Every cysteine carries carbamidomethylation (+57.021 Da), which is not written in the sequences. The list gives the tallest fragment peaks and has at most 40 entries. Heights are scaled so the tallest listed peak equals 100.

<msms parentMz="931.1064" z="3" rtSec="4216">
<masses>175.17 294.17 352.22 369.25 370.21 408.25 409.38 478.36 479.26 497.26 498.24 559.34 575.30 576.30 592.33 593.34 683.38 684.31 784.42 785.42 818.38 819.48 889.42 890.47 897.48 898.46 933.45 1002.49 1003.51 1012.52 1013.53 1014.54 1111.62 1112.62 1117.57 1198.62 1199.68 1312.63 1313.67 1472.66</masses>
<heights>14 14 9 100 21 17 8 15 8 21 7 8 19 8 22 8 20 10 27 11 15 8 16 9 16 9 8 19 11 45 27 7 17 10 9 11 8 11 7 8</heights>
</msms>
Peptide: PSPPVNPEAIDTTCNSVDLTWQPPR
Est. probability: 90%
Modified residues: only the fixed ones
Elemental formula: C121H187N33O41S
Calculated mass: 2790.3283 Da
Explained intensity: 89%
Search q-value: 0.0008
From protein: Titin (TTN, Q8WZ42)
Position in protein: 18040-18064
Observed mass: 2790.297 Da
Residues whose order the peaks leave open: P1-V5, P7-E8
Annotated peaks:
175.17  y(1)
352.22  y(3)-NH3
369.25  y(3)
370.21  y(3)+i
478.36  b(5)
497.26  y(4)
498.24  y(4)+i
559.34  b(11)(2+)
575.30  b(6)-NH3
576.30  b(6)-NH3+i
592.33  b(6)
593.34  b(6)+i
683.38  y(5)
684.31  y(5)+i
784.42  y(6)
785.42  y(6)+i
818.38  b(8)
819.48  b(8)+i
889.42  b(9)
897.48  y(7)
898.46  y(7)+i
1002.49  b(10)
1003.51  b(10)+i
1012.52  y(8)
1013.53  y(8)+i
1111.62  y(9)
1112.62  y(9)+i
1117.57  b(11)
1198.62  y(10)
1199.68  y(10)+i
1312.63  y(11)
1313.67  y(11)+i
1472.66  y(12)

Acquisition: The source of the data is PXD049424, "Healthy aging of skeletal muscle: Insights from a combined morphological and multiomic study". Source species: Homo sapiens. Recorded for this sample: material: skeletal muscle biopsy; clinical group: healthy (no neuromuscular disorder); extract: whole tissue protein lysate, tryptic digest. Enzyme: trypsin. The spectra come from Orbitrap Fusion Lumos, and fragmentation was by HCD. Fragments were measured at unit resolution, so match them within 0.5 m/z.